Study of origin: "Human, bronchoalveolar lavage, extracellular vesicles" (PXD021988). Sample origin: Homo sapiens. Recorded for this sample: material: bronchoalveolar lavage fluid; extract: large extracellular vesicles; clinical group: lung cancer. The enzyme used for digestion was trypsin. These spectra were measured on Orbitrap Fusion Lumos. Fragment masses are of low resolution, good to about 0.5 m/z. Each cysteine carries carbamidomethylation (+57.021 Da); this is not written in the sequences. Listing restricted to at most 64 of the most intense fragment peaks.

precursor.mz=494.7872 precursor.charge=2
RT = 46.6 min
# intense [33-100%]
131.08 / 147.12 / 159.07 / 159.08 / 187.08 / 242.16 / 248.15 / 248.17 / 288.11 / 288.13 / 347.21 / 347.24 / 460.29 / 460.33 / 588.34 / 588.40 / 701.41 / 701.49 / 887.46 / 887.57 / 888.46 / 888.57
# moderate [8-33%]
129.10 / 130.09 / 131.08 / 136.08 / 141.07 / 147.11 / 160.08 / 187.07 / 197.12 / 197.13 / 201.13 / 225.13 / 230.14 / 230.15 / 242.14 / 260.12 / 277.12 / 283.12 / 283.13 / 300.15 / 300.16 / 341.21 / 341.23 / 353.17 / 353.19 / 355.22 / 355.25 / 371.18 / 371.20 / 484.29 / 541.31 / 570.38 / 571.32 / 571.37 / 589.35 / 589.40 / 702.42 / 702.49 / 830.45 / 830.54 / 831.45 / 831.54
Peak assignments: [(147.12, "y1 +K"), (248.17, "y2 +T"), (347.24, "y3 +V"), (460.33, "y4 +L"), (588.40, "y5 +Q"), (701.49, "y6 +L"), (830.54, "y7 +E"), (887.57, "y8 +G"), (159.08, "b2 +TG"), (288.13, "b3 +E"), (129.10, "y1-H2O"), (230.15, "y2-H2O"), (570.38, "y5-H2O"), (571.32, "y5-NH3"), (141.07, "b2-H2O"), (131.08, "a2"), (260.12, "a3"), (589.35, "y5+i"), (702.42, "y6+i"), (831.45, "y7+i"), (888.46, "y8+i")]
Putative IDs:
1. TGELQLVTK - 0.99
Chemical formula: C43H77N11O15; Monoisotopic mass: 987.5601 Da; Bond coverage: 8 of 8; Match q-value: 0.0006; Protein: Cadherin-related family member 3 (CDHR3, Q6ZTQ4); Location: 518-526; Precursor neutral mass: 987.560 Da